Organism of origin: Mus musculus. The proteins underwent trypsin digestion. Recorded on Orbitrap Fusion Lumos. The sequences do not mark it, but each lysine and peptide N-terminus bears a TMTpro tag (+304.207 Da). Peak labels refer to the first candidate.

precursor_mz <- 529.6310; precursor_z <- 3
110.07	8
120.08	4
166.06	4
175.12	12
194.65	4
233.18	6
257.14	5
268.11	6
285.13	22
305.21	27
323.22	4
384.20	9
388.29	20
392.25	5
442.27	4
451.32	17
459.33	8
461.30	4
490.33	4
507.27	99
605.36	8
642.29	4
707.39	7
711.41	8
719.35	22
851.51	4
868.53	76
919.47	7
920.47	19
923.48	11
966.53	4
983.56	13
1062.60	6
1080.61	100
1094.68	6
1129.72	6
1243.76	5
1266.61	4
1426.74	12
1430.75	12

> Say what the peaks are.
  175.12 y1
  868.53 y4
  983.56 y5
  1080.61 y6
  392.25 b1
  507.27 b2
  719.35 b4
  851.51 y4-NH3
  966.53 y5-NH3
  120.08 imm. F
  305.21 tag ion

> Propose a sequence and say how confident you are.
* SDPN[+0.9840]FKNR, 99%